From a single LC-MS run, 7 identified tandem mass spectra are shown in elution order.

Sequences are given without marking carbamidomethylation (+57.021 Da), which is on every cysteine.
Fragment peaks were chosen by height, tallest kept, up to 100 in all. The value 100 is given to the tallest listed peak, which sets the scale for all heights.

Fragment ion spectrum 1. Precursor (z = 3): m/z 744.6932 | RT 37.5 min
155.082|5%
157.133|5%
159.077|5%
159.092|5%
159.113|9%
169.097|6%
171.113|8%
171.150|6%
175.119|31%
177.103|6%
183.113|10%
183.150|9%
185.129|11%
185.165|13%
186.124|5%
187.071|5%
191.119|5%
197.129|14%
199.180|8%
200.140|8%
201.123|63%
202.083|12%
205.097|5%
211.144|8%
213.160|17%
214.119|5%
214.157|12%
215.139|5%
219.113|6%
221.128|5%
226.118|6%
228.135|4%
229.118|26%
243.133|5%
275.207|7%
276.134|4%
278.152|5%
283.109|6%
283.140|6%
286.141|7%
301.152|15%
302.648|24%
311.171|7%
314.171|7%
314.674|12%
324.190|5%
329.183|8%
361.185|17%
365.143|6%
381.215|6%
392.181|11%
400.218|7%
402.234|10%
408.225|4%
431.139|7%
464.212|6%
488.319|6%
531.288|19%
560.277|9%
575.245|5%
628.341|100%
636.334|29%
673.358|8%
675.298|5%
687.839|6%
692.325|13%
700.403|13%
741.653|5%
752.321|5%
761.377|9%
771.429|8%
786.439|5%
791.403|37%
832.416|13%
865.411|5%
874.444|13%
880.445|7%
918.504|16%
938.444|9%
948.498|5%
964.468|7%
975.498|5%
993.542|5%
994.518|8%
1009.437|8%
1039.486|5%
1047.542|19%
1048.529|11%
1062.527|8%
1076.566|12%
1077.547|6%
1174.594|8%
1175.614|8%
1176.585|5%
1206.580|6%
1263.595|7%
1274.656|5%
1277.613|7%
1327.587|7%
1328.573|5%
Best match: DLYSNVVLSGGSTM[Oxidation]YPGIADR with an M+1 precursor, probability 0.99
Molecular formula: C96H151N25O34S | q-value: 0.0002 | Neutral mass: 2231.058 Da (M+1 peak)
Assignments: 175.119 y1, 201.123 a2, 202.083 internal SGG, 229.118 b2, 283.140 internal SNV-H2O, 301.152 internal SNV, 314.674 y6(2+), 361.185 y3, 365.143 internal YSN, 392.181 b3, 400.218 internal SNVV, 464.212 internal YSNV, 531.288 y5, 575.245 b5-H2O, 628.341 y6, 675.298 b6-NH3, 692.325 b6, 761.377 y15-H2O(2+), 874.444 y8-CH4SO, 938.444 y8, 1039.486 y9, 1048.529 b10, 1062.527 y10-CH4SO, 1263.595 y13-CH4SO, 1327.587 y13

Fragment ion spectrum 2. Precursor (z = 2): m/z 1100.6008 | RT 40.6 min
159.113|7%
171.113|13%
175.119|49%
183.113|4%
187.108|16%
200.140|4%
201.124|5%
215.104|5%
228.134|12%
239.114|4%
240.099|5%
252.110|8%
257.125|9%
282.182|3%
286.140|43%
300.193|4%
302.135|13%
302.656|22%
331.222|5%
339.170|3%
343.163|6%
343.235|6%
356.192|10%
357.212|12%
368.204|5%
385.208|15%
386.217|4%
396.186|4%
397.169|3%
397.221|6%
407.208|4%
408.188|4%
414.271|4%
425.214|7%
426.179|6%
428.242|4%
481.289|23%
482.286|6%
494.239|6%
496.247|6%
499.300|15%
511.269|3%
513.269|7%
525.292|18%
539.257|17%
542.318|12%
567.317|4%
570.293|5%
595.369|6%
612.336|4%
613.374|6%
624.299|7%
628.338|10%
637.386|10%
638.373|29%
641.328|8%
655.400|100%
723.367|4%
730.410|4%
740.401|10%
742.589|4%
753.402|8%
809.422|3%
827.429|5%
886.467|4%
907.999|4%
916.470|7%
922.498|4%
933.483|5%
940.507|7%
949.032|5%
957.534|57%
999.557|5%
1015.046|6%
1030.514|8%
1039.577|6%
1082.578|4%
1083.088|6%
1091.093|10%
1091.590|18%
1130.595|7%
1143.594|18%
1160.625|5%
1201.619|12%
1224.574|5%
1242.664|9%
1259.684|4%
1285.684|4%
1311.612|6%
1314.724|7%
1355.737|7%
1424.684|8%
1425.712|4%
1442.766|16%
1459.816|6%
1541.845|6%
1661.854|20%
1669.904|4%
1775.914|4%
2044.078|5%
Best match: GIDVQQVSLVLNYDLPNRR with an M+1 precursor, probability 0.99
Molecular formula: C96H159N29O30 | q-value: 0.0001 | Neutral mass: 2199.187 Da (M+1 peak)
Assignments: 159.113 internal VS-CO, 171.113 b2, 175.119 y1, 183.113 internal SL-H2O, 187.108 internal VS, 200.140 internal VQ-CO, 201.124 internal SL, 215.104 internal DV, 228.134 internal VQ, 257.125 internal QQ, 282.182 internal VSL-H2O, 286.140 b3, 300.193 internal VSL, 331.222 y2, 343.163 internal DVQ, 356.192 internal VQQ, 357.212 a4, 368.204 internal PNR, 385.208 b4, 428.242 y3-NH3, 481.289 internal LPNR, 496.247 b5-NH3, 513.269 b5, 525.292 y4-NH3, 542.318 y4, 624.299 b6-NH3, 638.373 y5-NH3, 641.328 b6, 655.400 y5, 723.367 b7-NH3, 730.410 y12(2+), 740.401 b7, 753.402 y6-NH3, 809.422 b8-H2O, 827.429 b8, 907.999 y15(2+), 916.470 y7-NH3, 922.498 b9-H2O, 933.483 y7, 940.507 b9, 949.032 y16-NH3(2+), 957.534 y16(2+), 1015.046 y17(2+), 1030.514 y8-NH3, 1039.577 b10, 1091.093 precursor-H2O(2+), 1091.590 precursor-NH3(2+), 1143.594 y9-NH3, 1160.625 y9, 1242.664 y10-NH3, 1259.684 y10, 1355.737 y11-NH3, 1442.766 y12-NH3, 1459.816 y12, 1541.845 y13-NH3, 1669.904 y14-NH3

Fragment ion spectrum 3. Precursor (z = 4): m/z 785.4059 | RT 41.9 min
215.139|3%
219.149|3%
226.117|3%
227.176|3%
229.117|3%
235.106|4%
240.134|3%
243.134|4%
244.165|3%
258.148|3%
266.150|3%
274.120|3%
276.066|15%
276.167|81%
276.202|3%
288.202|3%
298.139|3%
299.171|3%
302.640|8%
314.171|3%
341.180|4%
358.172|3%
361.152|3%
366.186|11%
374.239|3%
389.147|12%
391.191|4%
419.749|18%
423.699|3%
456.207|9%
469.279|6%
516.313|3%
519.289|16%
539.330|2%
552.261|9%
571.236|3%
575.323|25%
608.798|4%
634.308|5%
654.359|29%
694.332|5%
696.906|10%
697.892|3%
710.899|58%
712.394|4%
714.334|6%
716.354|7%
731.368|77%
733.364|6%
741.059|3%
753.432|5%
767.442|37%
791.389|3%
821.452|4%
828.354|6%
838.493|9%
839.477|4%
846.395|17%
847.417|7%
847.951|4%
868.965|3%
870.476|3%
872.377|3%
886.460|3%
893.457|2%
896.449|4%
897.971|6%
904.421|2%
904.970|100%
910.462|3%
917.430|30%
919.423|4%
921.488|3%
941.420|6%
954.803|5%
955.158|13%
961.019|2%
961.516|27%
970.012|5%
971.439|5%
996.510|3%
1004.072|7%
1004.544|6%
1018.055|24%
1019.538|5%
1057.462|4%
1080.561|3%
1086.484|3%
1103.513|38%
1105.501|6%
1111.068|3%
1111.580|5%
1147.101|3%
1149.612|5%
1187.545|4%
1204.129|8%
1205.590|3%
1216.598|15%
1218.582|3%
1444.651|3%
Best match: RVLRPTDVPDTGLLCDILWADPDKDTR with an M+1 precursor, probability 0.99
Molecular formula: C136H221N39O44S | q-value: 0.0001 | Neutral mass: 3137.594 Da (M+1 peak)
Assignments: 227.176 internal LL, 229.117 internal DI, 274.120 internal LC, 276.066 internal CD, 276.167 y2, 341.180 internal PDK, 366.186 y6(2+), 389.147 internal LCD, 391.191 y3, 419.749 b7(2+), 423.699 y7(2+), 456.207 internal DPDK, 469.279 b8(2+), 519.289 y4, 552.261 y9(2+), 575.323 b10(2+), 608.798 y10(2+), 634.308 y5, 654.359 b12(2+), 710.899 b13(2+), 714.334 y6-NH3, 731.368 y6, 741.059 b19(3+), 767.442 b14(2+), 821.452 b7-NH3, 838.493 b7, 846.395 y7, 896.449 b16-NH3(2+), 904.970 b16(2+), 917.430 y8, 961.516 b17(2+), 1018.055 b18(2+), 1086.484 y9-NH3, 1103.513 y9, 1204.129 b21(2+), 1216.598 y10

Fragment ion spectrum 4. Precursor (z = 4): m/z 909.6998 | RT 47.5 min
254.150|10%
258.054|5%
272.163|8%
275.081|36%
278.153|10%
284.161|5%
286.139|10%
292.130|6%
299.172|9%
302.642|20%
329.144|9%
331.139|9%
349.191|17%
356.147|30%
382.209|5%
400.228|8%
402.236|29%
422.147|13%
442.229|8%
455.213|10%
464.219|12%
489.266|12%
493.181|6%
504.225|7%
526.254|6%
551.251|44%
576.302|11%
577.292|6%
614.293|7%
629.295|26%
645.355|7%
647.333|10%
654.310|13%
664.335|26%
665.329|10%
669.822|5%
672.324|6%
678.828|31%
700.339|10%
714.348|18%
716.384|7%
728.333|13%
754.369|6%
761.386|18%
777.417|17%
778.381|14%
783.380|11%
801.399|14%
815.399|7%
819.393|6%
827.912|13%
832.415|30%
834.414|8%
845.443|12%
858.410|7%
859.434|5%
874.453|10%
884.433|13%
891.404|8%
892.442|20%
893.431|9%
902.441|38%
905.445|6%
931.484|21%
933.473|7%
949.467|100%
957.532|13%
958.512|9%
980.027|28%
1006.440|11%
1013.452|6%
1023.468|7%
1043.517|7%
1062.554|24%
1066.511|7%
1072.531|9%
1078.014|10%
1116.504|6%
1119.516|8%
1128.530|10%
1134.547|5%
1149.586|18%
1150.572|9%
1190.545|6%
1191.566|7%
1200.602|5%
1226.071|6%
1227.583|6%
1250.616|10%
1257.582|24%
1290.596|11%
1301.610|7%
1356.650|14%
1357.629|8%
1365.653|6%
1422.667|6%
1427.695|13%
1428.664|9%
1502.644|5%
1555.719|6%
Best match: EMSRPVTTPEEVAQVATISANGDTSIGDLISDAMK with an M+2 precursor, probability 0.90; alternatively EMSRPVTTPEEVAQVATISAN[Deamidated]GDTSIGDLISDAMK with an M+1 precursor, probability 0.05
Molecular formula: C151H253N41O58S2 | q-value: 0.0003 | Neutral mass: 3634.770 Da (M+2 peak)
Assignments under the best match: 254.150 internal VAT-H2O, 272.163 internal VAT, 278.153 y2, 286.139 internal IGD, 299.172 internal VAQ, 349.191 y3, 356.147 internal PEE, 455.213 internal PEEV, 464.219 y4, 504.225 b4, 526.254 internal PEEVA, 551.251 y5, 629.295 b11(2+), 654.310 internal PEEVAQ, 664.335 y6, 669.822 b12-H2O(2+), 678.828 b12(2+), 700.339 b6, 714.348 b13(2+), 777.417 y7, 778.381 b14(2+), 783.380 b7-H2O, 801.399 b7, 819.393 b15-NH3(2+), 827.912 b15(2+), 874.453 a8, 884.433 b8-H2O, 892.442 y8, 902.441 b8, 905.445 b17-NH3(2+), 949.467 y9, 1062.554 y10, 1128.530 b10, 1149.586 y11, 1257.582 b11, 1356.650 b12, 1365.653 y13, 1427.695 b13

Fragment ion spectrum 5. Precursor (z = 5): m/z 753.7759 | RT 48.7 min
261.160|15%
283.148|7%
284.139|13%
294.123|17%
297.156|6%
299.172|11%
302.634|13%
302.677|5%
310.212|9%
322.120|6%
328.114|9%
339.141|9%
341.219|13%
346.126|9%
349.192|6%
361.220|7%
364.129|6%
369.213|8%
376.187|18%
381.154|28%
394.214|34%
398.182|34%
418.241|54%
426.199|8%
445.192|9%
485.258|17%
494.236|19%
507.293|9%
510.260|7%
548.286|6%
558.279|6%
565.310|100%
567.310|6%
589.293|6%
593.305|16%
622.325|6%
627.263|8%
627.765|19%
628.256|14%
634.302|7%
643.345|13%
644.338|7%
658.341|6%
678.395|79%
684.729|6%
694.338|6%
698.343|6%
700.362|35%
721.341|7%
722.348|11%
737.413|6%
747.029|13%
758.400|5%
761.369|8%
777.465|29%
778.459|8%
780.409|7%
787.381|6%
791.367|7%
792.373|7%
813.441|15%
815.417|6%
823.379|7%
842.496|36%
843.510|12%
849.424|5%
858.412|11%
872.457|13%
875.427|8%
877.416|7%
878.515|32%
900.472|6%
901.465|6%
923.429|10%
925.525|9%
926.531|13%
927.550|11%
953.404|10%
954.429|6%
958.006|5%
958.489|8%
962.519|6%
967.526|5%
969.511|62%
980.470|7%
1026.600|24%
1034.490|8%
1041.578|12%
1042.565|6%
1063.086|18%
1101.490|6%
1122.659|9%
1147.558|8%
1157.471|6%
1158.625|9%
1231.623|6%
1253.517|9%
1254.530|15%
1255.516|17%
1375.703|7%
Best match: NPWPNVDAHSGVLLQHFGMKEMSFYTVLFGVSR with an M+1 precursor, probability 0.85
Molecular formula: C173H255N45O46S2 | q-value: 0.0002 | Neutral mass: 3763.843 Da (M+1 peak)
Assignments: 361.220 y3, 381.154 b3-NH3, 398.182 b3, 418.241 y4, 426.199 internal PNVD, 548.286 y5-NH3, 565.310 y5, 589.293 b16(3+), 678.395 y6, 694.338 b13(2+), 777.465 y7, 823.379 b7, 878.515 y8, 1041.578 y9, 1101.490 b10-NH3

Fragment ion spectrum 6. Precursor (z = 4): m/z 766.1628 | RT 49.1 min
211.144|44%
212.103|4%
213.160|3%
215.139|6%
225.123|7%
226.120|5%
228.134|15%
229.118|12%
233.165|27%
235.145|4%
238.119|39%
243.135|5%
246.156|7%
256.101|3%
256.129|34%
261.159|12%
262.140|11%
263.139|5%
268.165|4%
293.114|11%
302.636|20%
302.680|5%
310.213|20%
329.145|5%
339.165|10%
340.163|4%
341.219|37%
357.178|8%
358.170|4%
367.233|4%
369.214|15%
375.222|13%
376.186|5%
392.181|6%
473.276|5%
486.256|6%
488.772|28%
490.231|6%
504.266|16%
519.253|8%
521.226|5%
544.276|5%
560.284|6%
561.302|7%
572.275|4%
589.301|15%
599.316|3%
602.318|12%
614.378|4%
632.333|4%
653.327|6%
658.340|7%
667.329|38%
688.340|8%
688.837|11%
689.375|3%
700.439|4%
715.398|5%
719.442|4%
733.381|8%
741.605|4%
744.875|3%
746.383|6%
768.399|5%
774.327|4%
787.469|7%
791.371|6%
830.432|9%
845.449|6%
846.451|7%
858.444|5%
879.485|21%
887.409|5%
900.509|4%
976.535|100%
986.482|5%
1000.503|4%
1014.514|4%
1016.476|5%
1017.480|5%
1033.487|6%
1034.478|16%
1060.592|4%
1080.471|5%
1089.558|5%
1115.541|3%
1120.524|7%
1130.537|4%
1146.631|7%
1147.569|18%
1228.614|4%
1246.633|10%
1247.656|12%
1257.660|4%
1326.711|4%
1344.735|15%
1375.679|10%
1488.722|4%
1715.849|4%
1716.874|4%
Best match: FLDNVSDKDIVELNIPTGIPLVYELDK with an M+2 precursor, probability 0.98
Molecular formula: C140H223N31O45 | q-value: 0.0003 | Neutral mass: 3060.622 Da (M+2 peak)
Assignments: 211.144 internal IP, 213.160 internal IV, 215.139 internal EL-CO, 225.123 internal EL-H2O, 228.134 internal LN, 229.118 internal LD, 233.165 a2, 235.145 internal VY-CO, 238.119 internal PTG-H2O, 243.135 internal EL, 256.129 internal PTG, 261.159 b2, 262.140 y2, 263.139 internal VY, 268.165 internal GIP, 293.114 internal YE, 310.213 internal PLV, 329.145 internal DNV, 339.165 internal ELN-H2O, 341.219 internal LNI, 357.178 internal ELN, 358.170 b3-H2O, 369.214 internal IPTG, 375.222 y3, 376.186 b3, 392.181 internal VYE, 473.276 internal PLVY, 486.256 y4-H2O, 488.772 y8(2+), 490.231 b4, 504.266 y4, 521.226 internal YELD, 561.302 a5, 572.275 b5-NH3, 589.301 b5, 602.318 internal PLVYE, 667.329 y5, 688.340 b12(2+), 688.837 b12(2+) isotope, 715.398 internal PLVYEL, 744.875 b13(2+), 774.327 b7-NH3, 858.444 b15(2+), 879.485 y7, 976.535 y8, 1016.476 b9-H2O, 1017.480 b9-H2O isotope, 1034.478 b9, 1130.537 b10-NH3, 1146.631 y10, 1147.569 b10, 1228.614 b11-H2O, 1246.633 b11, 1326.711 y12-H2O, 1344.735 y12, 1375.679 b12

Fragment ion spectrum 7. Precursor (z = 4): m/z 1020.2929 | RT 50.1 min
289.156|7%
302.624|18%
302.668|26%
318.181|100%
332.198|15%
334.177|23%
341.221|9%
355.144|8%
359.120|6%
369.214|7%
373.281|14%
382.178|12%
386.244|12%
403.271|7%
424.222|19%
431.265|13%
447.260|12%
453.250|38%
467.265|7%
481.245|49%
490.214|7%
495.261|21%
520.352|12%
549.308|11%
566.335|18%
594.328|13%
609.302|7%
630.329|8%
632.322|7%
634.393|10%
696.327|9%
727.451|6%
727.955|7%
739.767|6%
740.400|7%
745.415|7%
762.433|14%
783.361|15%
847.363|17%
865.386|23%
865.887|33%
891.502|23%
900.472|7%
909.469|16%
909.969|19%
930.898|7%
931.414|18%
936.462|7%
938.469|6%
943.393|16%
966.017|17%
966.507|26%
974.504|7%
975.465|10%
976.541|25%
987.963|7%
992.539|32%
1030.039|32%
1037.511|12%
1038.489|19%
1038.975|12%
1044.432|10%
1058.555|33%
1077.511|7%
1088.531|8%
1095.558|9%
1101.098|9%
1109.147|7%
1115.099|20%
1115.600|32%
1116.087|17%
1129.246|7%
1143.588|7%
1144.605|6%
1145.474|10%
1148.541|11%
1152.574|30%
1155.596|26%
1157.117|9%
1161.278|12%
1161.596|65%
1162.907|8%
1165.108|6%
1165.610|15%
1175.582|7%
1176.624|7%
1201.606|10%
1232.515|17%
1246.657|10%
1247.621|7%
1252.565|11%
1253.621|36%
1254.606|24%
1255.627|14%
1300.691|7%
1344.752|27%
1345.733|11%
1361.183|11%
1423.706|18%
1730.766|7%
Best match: FAVYIPPCYSLEKPRPVVFFLQGLTCTEQNFIIK with an M+3 precursor, probability 0.85
Molecular formula: C193H292N44O49S2 | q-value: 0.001 | Neutral mass: 4077.142 Da (M+3 peak)
Assignments: 318.181 b3, 334.177 internal AVY, 355.144 internal PPC, 373.281 y3, 447.260 internal AVYI, 453.250 a4, 481.245 b4, 520.352 y4, 566.335 a5, 594.328 b5, 634.393 y5, 745.415 y6-NH3, 891.502 y7, 992.539 y8, 1152.574 y9, 1161.278 y29(3+), 1253.621 y10

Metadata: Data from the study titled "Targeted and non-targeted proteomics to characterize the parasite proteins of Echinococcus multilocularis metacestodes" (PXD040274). Species: Echinococcus multilocularis. The sample: material: metacestode vesicle tissue; method: nanoLC C18, Q Exactive, data-dependent label-free. Digestion: trypsin. Fragmented by HCD.